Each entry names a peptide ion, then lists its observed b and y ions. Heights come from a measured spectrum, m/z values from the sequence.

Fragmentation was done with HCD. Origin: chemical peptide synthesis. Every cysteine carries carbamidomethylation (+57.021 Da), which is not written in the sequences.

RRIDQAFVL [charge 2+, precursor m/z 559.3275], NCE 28
132.102	42	y1
231.170	149	y2
271.164	315	b4 2+
313.210	42	b2
335.193	128	b5 2+
370.712	151	b6 2+
378.239	33	y3
426.294	18	b3
444.246	865	b7 2+
493.780	999	b8 2+
541.320	812	b4
577.334	228	y5
669.379	18	b5
740.416	30	b6
887.485	70	b7
986.553	25	b8

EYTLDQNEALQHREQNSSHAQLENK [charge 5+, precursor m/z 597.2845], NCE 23
147.113	87	y1
261.156	348	y2
293.113	283	b2
351.693	71	y6 2+
507.245	57	b4
507.254	57	y9 2+
559.940	248	y14 3+
602.626	330	y15 3+
631.341	85	y5
640.321	681	y16 3+
664.000	999	y17 3+
707.014	493	y18 3+
745.028	843	y19 3+
787.715	212	y20 3+
826.057	723	y21 3+
827.378	153	b21 3+
995.496	61	y17 2+

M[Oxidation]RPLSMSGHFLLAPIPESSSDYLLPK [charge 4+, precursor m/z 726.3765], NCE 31
147.113	42	y1
244.166	349	y2
357.250	75	y3
470.334	22	y4
507.236	273	b9 2+
580.771	527	b10 2+
618.311	393	y11 2+
633.397	42	y5
637.313	714	b11 2+
693.855	715	b12 2+
729.373	999	b13 2+
732.353	16	b6
748.424	22	y6
777.900	80	b14 2+
834.442	165	b15 2+
835.456	95	y7
876.407	32	b8
922.488	71	y8
947.489	16	b17 2+
1009.520	208	y9
1013.466	22	b9
1138.563	78	y10
1160.534	17	b10
1235.615	218	y11
1273.618	21	b11
1273.625	21	b23 2+
1386.702	12	b12
1457.739	17	b13

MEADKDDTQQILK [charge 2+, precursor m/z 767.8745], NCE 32
147.113	485	y1
260.197	674	y2
261.090	999	b2
332.127	230	b3
373.281	209	y3
447.154	219	b4
453.679	12	b8 2+
501.340	135	y4
517.708	135	b9 2+
544.801	235	y9 2+
575.249	70	b5
581.738	311	b10 2+
602.314	209	y10 2+
629.398	45	y5
637.833	549	y11 2+
690.276	134	b6
702.354	301	y12 2+
730.446	243	y6
805.303	167	b7
845.473	271	y7
906.351	75	b8
960.500	634	y8
1034.410	193	b9
1088.595	249	y9
1162.468	291	b10
1203.622	210	y10
1274.659	273	y11
1388.636	41	b12
1403.701	64	y12

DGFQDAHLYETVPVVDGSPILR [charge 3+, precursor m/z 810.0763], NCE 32
175.119	180	y1
320.124	32	b3
478.282	102	y9 2+
498.340	187	y4
526.809	60	y10 2+
585.372	66	y5
642.393	704	y6
688.810	99	b12 2+
757.420	999	y7
856.489	484	y8
955.557	228	y9
1047.453	61	b9
1052.610	61	y10
1277.543	60	b11
1376.612	139	b12